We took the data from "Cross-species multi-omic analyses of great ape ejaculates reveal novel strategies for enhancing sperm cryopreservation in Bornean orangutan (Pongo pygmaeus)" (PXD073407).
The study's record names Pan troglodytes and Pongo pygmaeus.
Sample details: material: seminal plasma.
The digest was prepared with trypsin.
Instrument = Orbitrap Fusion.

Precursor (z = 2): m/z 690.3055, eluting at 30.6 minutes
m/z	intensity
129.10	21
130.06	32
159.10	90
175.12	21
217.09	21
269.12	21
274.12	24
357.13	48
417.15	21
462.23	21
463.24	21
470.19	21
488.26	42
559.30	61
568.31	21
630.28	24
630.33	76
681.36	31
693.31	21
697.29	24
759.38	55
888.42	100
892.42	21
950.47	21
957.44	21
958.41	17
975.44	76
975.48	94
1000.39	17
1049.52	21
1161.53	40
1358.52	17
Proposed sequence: MSWSEEAAQNAR, secure
PTMs: none | Chemical formula: C56H86N18O21S | Precursor mass error: +2.1 ppm | Backbone bonds with an ion: 8 of 11 | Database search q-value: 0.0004 | From protein: Cysteine-rich secretory protein 1 (CRISP1, A0A075IM87) | Species: Pongo pygmaeus | Observed mass: 1378.596 Da | Residues whose order the peaks leave open: M1-S2, Q9-A11
Peak labels:
ion	m/z
y_1	175.12
internal SW	274.12
y_4	488.26
y_5	559.30
y_6	630.33
y_7	759.38
y_8	888.42
y_9-H2O	957.44
y_9	975.44
y_10	1161.53